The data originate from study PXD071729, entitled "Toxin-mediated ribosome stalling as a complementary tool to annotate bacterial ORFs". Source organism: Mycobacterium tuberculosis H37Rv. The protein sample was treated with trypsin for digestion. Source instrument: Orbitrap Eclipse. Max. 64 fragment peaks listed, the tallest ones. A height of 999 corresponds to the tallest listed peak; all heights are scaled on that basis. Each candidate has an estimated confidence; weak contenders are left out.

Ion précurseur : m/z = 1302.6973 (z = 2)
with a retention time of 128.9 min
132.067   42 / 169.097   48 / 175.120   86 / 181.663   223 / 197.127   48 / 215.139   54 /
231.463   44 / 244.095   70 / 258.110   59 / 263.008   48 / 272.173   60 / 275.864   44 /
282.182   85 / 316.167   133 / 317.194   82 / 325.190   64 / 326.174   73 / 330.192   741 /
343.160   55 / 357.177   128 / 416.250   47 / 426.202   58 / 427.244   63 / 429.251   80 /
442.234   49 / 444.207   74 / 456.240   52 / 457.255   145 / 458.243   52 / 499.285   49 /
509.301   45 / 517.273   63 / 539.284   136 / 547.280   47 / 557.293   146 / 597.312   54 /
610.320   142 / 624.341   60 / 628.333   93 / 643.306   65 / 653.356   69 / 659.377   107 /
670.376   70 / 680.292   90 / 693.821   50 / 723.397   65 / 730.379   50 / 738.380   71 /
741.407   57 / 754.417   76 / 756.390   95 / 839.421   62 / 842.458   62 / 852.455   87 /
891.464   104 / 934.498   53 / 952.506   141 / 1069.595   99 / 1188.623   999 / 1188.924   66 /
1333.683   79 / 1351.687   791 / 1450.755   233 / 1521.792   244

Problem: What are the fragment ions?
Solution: 1188.62 y(12), 1351.69 y(13), 1521.79 y(15), 1450.76 y(14), 557.29 b(5), 952.51 b(9)-H2O, 539.28 b(5)-H2O, 357.18 NEL internal, 891.46 y(9), 852.46 b(8)-NH3, 175.12 y(1), 317.19 y(3), 1333.68 y(13)-H2O, 444.21 TVNE internal, 670.38 b(6), 244.10 NE internal, 653.36 b(6)-NH3, 723.40 b(7)-H2O, 741.41 b(7), 343.16 VNE internal, 215.14 b(2), 730.38 y(7)-NH3, 197.13 b(2)-H2O, 547.28 y(5)

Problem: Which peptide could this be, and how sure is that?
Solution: ITVNELAQTLAVYPSLSGSITEAAR [99%]

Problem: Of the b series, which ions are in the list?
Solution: b2, b5, b6 and b7.

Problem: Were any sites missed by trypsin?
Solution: There are none.

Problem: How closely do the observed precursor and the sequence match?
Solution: -0.2 ppm, based on a calculated m/z of 1302.6976.